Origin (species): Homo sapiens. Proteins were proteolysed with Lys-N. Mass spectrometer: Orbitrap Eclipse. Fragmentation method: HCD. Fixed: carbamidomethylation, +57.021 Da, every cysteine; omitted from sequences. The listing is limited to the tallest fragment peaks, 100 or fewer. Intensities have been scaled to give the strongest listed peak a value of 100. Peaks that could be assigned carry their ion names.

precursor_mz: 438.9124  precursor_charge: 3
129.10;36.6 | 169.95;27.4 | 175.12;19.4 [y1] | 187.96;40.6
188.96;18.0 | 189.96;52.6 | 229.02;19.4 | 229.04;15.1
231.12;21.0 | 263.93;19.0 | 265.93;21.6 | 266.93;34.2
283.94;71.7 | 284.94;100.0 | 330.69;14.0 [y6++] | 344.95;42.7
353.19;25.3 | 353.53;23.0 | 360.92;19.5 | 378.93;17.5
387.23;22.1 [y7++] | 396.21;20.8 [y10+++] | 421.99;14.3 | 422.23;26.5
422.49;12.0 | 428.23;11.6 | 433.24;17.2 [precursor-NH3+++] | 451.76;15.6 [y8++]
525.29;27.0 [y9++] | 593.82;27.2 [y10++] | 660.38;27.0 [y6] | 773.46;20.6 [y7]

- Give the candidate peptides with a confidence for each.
  1. KHFELGGDKKR (secure, 99%)